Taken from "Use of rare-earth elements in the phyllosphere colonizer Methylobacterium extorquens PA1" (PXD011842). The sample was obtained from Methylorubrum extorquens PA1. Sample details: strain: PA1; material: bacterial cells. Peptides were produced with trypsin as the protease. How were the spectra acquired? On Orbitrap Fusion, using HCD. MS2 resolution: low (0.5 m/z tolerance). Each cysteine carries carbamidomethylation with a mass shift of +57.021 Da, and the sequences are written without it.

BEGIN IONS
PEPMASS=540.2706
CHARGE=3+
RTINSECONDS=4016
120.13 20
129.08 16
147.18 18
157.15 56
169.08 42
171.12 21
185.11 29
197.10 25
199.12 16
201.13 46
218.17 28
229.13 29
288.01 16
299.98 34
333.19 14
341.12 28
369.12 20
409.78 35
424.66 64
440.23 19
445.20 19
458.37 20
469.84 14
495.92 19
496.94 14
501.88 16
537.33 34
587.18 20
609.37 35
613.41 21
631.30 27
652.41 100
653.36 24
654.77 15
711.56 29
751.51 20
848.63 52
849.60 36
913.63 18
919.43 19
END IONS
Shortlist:
1. ALDIAESAPVDGFDAK (prob. 99%)
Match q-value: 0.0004
From protein: Malate dehydrogenase (mdh, A9W386)
Residues: 44-59
Observed mass: 1617.790 Da
Order not fixed by the main ion series: A1-L2, I4-E6, G12-F13
Peaks accounted for: y1+ 147.18 | y2+ 218.17 | y3+ 333.19 | y5+ 537.33 | y6+ 652.41 | y7+ 751.51 | y8+ 848.63 | y8++ 424.66 | y9+ 919.43 | b2+ 185.11 | b3+ 299.98 | b6+ 613.41 | y1-H2O+ 129.08 | a2+ 157.15 | F immonium 120.13 | y6+ isotope 653.36 | y8+ isotope 849.60